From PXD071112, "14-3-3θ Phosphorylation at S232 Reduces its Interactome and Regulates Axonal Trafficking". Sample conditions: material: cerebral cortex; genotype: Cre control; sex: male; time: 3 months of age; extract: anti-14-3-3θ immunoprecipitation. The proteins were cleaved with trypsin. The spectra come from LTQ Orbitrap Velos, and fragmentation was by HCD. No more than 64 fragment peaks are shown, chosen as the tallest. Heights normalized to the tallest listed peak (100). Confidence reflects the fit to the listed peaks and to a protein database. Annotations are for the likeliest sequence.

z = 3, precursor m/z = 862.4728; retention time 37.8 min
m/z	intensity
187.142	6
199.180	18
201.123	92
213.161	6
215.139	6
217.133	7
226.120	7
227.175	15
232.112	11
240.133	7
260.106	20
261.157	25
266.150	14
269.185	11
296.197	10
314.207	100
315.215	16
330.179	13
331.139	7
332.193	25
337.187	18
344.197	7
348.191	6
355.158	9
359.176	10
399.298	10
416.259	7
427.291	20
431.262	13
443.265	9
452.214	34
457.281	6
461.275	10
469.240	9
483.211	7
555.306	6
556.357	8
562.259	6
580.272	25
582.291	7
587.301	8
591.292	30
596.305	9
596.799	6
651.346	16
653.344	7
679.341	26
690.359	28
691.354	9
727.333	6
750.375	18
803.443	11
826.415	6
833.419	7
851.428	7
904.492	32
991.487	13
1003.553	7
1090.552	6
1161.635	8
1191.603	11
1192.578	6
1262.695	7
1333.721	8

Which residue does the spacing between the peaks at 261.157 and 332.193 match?
The observed gap, 71.036, agrees with the residue mass of alanine (A), 71.037.

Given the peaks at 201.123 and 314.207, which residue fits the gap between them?
It works out to 113.084, which fits leucine or isoleucine (L/I) (residue mass 113.084).

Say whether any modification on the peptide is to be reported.
Yes. On the peptide: carbamidomethylation on C21.

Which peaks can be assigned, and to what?
261.157 y2 +NK, 332.193 y3 +A, 431.262 y4 +V, 591.292 y5 +C[+57.0215], 690.359 y6 +V, 803.443 y7 +I, 904.492 y8 +T, 1003.553 y9 +V, 1161.635 y11 +GT, 1333.721 y13 +AT, 201.123 b2 +TV, 314.207 b3 +L, 427.291 b4 +I, 296.197 b3-H2O, 399.298 a4, 187.142 internal TI-CO, 199.180 internal LI-CO, 213.161 internal VL, 215.139 internal TI, 227.175 internal LI, 232.112 internal VC[+57.0215]-CO, 240.133 internal PAA, 260.106 internal VC[+57.0215], 266.150 internal PPA, 337.187 internal PPAA, 359.176 internal VC[+57.0215]V, 452.214 internal PPAAD, 580.272 internal PPAADQ, 582.291 internal PAADQV

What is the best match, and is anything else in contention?
TVLIFPPAADQVATGTVTIVC[+57.0215]VANK 0.99

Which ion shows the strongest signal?
m/z 314.207, ion b3, the first 3 residues (TVL), charge 1+.

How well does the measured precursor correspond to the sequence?
m/z calculated: 862.4718. Resulting error: +1.2 ppm.

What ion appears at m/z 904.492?
The peak at m/z 904.492 is assigned to y8, which represents the last 8 residues (TIVCVANK), charge 1+.

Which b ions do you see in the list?
b2, b3 and b4.